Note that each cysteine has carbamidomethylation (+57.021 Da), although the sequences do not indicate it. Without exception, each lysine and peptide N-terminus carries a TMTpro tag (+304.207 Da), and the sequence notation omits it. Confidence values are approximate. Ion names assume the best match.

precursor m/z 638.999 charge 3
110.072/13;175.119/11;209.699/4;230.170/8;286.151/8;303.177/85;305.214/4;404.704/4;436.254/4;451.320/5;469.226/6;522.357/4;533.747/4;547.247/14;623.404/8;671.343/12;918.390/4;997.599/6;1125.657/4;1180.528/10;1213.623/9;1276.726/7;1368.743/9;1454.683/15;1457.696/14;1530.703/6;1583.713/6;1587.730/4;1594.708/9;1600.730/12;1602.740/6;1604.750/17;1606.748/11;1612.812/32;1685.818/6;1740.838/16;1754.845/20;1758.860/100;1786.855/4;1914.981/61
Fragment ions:
ion	m/z
y1	175.119
y2-17	286.151
y2	303.177
whole tag	305.214
b1	436.254
y4	547.247
y7	918.390
b3	997.599
b4	1125.657
b6	1368.743
b8	1612.812
prec	1914.981
Top hit: MKEQQDEDQR (confidence 0.99)
Chemical formula: C66[13C]14H133N19[15N]4O28S; Calculated mass: 1913.9762 Da; Backbone bonds with an ion: 6 of 9; Source protein: Calreticulin (CALR, A0A9F2WBT7); Residues: 356-365; Protein's organism: Python bivittatus; Measured neutral mass: 1913.975 Da

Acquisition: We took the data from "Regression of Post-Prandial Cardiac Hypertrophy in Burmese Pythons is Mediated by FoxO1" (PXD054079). This one is from Python bivittatus. The digest was prepared with trypsin. Recorded on Q Exactive HF-X. Note that fragments of known charge are reported as if singly charged.